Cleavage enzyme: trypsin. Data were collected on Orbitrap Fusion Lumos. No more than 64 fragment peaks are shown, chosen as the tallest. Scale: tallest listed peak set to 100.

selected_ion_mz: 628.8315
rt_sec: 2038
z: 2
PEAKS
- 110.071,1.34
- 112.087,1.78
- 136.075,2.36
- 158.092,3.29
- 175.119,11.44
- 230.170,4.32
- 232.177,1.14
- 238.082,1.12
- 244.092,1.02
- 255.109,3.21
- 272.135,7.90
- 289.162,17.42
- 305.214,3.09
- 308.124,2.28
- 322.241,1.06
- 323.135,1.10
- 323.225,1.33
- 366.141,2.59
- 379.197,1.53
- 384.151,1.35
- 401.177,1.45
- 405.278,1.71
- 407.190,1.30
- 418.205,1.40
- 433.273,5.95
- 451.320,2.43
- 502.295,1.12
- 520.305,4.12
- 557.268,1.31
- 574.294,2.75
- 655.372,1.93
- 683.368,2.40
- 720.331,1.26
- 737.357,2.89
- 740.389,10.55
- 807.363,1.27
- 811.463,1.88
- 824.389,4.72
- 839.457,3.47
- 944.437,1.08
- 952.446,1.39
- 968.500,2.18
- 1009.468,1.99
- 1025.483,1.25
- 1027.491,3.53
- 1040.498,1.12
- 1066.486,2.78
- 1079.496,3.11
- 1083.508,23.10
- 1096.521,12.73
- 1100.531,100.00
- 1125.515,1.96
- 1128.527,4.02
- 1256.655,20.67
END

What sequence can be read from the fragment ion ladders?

The uncharged mass of the precursor at m/z 628.8315 (2+) is 1255.648 Da.

Take water plus a proton (19.018) as the start and read the y series from the C-terminus:
y1 175.119: +156.101 = R
y2 289.162: +114.043 = N
y3 418.205: +129.043 = E
y ion 574.294: +156.089 = a gap, perhaps R, or G + V
y ion 737.357: +163.063 = Y
y ion 824.389: +87.032 = S
MH+ - last y ion: 432.27 = Q with the terminal +304.21

Take a proton (1.007) as the start and read the b series from the N-terminus:
b1 433.273: +432.266 = Q with the terminal +304.21
b2 520.305: +87.032 = S
b3 683.368: +163.063 = Y
b4 740.389: +57.021 = G
b5 839.457: +99.068 = V
b6 968.500: +129.043 = E
From the final b ion to the whole peptide (MH+ minus water): 270.15 = a gap, perhaps N + R

Result: (tmtpro)-QSYGVENR, 1255.648 Da (calculated).

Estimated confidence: almost certain
Assigned peaks:
1256.66: precursor+
289.16: y2+
175.12: y1+
740.39: b4+
272.14: y2-NH3+
433.27: b1+
824.39: y7+
520.31: b2+
839.46: b5+
158.09: y1-NH3+
305.21: tag ion
737.36: y6+
574.29: y5+
683.37: b3+
136.08: immonium Y
308.12: int SYG
968.50: b6+
655.37: a3+
811.46: a5+
112.09: immonium R-NH3
405.28: a1+
401.18: y3-NH3+
418.21: y3+
557.27: y5-NH3+
407.19: int SYGV
807.36: y7-NH3+
720.33: y6-NH3+
502.30: b2-H2O+